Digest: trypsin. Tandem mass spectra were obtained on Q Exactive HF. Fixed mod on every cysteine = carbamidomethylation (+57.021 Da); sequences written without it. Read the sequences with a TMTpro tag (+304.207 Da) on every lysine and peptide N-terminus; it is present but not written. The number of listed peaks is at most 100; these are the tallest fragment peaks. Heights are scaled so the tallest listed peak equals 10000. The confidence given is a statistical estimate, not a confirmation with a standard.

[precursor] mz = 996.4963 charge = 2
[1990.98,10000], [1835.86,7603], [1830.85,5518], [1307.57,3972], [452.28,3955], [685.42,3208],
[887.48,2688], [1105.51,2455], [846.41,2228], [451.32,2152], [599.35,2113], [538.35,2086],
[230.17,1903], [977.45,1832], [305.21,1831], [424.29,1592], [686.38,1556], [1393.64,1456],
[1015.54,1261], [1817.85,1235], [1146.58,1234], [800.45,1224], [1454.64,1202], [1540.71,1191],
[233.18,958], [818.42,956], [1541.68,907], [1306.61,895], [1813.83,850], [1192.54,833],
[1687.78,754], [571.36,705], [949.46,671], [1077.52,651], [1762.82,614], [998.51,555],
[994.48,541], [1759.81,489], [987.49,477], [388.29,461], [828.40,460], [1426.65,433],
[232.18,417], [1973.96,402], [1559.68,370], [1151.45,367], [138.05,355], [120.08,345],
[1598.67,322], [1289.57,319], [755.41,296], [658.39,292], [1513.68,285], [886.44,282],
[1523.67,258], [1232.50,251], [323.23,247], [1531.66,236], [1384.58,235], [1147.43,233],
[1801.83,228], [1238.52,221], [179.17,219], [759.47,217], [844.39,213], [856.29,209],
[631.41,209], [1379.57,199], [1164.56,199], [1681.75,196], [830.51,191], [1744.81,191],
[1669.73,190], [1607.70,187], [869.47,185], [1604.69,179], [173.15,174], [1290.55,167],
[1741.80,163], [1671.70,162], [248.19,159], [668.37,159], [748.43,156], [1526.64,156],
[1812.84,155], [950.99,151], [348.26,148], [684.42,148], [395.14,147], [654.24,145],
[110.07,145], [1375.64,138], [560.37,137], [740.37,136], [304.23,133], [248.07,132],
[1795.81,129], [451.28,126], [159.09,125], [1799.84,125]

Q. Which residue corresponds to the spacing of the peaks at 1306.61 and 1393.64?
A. Peak-to-peak difference 87.03; matches serine (S), residue mass 87.03.

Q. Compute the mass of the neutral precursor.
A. 1990.978 Da. Working: subtract the proton mass 1.00728 from the m/z, then multiply by 2.

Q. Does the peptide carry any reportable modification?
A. None to report.

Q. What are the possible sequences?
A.
1) FFSCMQSDFSK [99%]

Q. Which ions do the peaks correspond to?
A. 451.32 [y1], 538.35 [y2], 685.42 [y3], 800.45 [y4], 887.48 [y5], 1015.54 [y6], 1146.58 [y7], 1306.61 [y8], 1393.64 [y9], 1540.71 [y10], 452.28 [b1], 599.35 [b2], 686.38 [b3], 846.41 [b4], 977.45 [b5], 1105.51 [b6], 1192.54 [b7], 1307.57 [b8], 1454.64 [b9], 1541.68 [b10], 869.47 [y5-H2O], 998.51 [y6-NH3], 1375.64 [y9-H2O], 668.37 [b3-H2O], 828.40 [b4-H2O], 1289.57 [b8-H2O], 1290.55 [b8-NH3], 1523.67 [b10-H2O], 424.29 [a1], 571.36 [a2], 658.39 [a3], 818.42 [a4], 949.46 [a5], 1077.52 [a6], 1426.65 [a9], 1513.68 [a10], 987.49 [parent-H2O 2+], 248.07 [SC internal], 395.14 [FSC internal], 120.08 [Imm-F], 305.21 [cleaved tag]

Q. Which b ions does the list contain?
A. b1, b2, b3, b4, b5, b6, b7, b8, b9 and b10.

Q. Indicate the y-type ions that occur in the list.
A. y1, y2, y3, y4, y5, y6, y7, y8, y9 and y10.

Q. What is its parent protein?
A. NAD-dependent protein deacetylase sirtuin-2 (Sirt2, Q5RJQ4), residues 206 to 216.

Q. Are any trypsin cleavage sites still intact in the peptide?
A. Zero.